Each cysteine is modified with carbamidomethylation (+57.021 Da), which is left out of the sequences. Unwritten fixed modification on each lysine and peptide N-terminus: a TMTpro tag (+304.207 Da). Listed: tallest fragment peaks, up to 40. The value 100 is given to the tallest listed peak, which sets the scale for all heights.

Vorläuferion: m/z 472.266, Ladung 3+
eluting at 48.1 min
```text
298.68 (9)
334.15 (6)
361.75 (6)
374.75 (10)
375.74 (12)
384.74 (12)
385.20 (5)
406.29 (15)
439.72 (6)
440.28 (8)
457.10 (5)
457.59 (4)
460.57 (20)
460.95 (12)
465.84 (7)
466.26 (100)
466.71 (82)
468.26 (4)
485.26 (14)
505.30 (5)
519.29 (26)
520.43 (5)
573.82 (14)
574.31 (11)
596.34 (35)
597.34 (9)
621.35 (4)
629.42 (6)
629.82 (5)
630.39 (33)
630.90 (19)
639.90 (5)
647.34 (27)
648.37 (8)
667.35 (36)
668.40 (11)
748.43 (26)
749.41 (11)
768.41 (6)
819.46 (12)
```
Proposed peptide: YQATQLHLH
Conf.: very high, 99%
Modifications: only the fixed ones; Molecular formula: C58[13C]7H100N16[15N]2O17; Calculated monoisotopic mass: 1413.7689 Da; Share of listed intensity explained: 67%; Bond coverage: 8 of 8; Stretches of unproven order: none
Fragment matches: precursor-H2O+++ (466.26); b3 (667.35); b2 (596.34); b8++ (630.39); y5 (647.34); y6 (748.43); y4 (519.29); y3 (406.29); b7++ (573.82); b4++ (384.74); y7 (819.46); b4-H2O++ (375.74); b3 M+1 (668.40); y6 M+1 (749.41); y6++ (374.75); b2 M+1 (597.34); y5 M+1 (648.37); a1 (440.28); b5-H2O++ (439.72); b4 (768.41); y4 M+1 (520.43); b6++ (505.30); b1 (468.26); b8-H2O++ (621.35)

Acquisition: Organism of origin: Macaca mulatta. The sample: run type: fraction series; material: seminal fluid; mixed conditions: pre-THC, moderate THC, heavy THC and post-discontinuation samples plus pooled reference. Digestion enzyme: trypsin. Recorded on Orbitrap Fusion. Fragment masses are of low resolution, good to about 0.5 m/z.